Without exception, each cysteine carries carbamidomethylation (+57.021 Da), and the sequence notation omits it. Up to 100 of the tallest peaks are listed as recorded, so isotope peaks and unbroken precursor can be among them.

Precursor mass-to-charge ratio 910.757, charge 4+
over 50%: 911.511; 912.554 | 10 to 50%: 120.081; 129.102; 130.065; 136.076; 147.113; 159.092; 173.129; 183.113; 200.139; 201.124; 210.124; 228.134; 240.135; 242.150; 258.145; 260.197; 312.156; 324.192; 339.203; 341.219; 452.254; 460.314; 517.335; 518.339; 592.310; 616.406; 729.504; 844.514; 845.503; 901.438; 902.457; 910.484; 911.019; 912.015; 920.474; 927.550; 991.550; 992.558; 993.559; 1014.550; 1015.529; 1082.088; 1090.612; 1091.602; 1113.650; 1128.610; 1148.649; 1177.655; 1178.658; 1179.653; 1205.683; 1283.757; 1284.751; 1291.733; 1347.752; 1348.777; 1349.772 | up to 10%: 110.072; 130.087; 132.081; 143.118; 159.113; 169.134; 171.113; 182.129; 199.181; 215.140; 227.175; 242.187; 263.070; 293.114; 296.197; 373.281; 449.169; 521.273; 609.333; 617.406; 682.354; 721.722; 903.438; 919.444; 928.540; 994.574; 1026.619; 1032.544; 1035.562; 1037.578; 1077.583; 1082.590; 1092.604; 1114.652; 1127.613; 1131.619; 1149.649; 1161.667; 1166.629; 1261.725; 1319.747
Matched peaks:
- 129.10: y1-18
- 130.09: y1-17
- 136.08: immonium Y
- 143.12: internal IG-28
- 147.11: y1
- 159.09: immonium W
- 171.11: internal IG
- 173.13: internal LS-28
- 183.11: internal LS-18
- 199.18: internal II-28
- 200.14: a2
- 201.12: internal LS
- 210.12: b2-18
- 227.18: internal II
- 228.13: b2
- 240.14: internal GLS-18
- 242.15: internal IQ
- 242.19: y2-18
- 258.15: internal GLS
- 260.20: y2
- 263.07: internal M(ox)D
- 293.11: internal YE
- 324.19: b3-17
- 341.22: b3
- 373.28: y3
- 449.17: internal SVM(ox)D
- 452.25: b4-17
- 460.31: y4
- 517.34: y5
- 518.34: y5 13C
- 609.33: b6-18
- 616.41: y6
- 617.41: y6 13C
- 844.51: y8
- 901.44: b8-18
- 927.55: y9-64
- 991.55: y9
- 992.56: y9 13C
- 993.56: y9 13C2
- 1026.62: y10-64
- 1032.54: b9
- 1082.09: b19-17^2+
- 1082.59: b19-17^2+ 13C
- 1090.61: y10
- 1113.65: y11-64
- 1114.65: y11-64 13C
- 1127.61: y21^2+
- 1166.63: b21-18^2+
- 1177.66: y11
- 1178.66: y11 13C
- 1179.65: y11 13C2
- 1283.76: y13-64
- 1284.75: y13-64 13C
- 1347.75: y13
Candidate peptides:
1. QVIQSAYEIIKLKGYTSWAIGLSVM(ox)DLVGSILK, 99%
Backbone bonds with an ion: 15 of 32; Protein match: L-lactate dehydrogenase C chain (LDHC, P07864); Location: 233-265; Protein's organism: Homo sapiens; Observed mass: 3638.999 Da; Stretches of unproven order: Q1-V2, Q4-I9, I10-L12, K13-I20, G21-L22, D26-L27

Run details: This sample is of Homo sapiens origin. The protease here was trypsin. Fragmentation type: HCD.